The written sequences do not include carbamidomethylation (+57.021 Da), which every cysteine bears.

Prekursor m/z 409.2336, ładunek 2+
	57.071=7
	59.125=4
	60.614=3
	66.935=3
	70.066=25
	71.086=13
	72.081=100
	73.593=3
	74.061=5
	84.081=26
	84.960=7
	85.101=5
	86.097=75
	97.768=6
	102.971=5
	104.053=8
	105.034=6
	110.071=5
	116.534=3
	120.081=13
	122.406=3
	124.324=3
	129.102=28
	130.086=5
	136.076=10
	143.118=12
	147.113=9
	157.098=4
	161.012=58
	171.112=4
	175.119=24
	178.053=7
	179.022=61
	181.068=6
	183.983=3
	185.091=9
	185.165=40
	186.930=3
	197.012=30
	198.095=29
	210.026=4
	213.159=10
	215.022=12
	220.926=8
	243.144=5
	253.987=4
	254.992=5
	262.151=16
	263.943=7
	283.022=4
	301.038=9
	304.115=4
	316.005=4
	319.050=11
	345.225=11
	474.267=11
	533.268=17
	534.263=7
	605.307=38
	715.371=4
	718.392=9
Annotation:
175.119 → y(1) +R
345.225 → y(3) +AV
474.267 → y(4) +E
605.307 → y(5) +M
718.392 → y(6) +L
213.159 → b(2) +VL
185.165 → a(2)
72.081 → imm. V
86.097 → imm. L/I
104.053 → imm. M
Top candidate: VLMEAVR
Match probability: 95%
Modified residues: none
Mass error: -0.1 ppm

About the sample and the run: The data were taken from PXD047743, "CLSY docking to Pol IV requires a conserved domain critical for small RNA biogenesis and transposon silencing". Source organism: Arabidopsis thaliana. Flower tissue immunoprecipitation, methanol/ammonium acetate precipitation, reduction, alkylation, trypsin digestion; Easy-nanoLC-1000 coupled to Q-Exactive Plus, data-dependent acquisition, 160 min gradient. Conditions of this sample: material: flowers, immunoprecipitated. Enzyme: trypsin.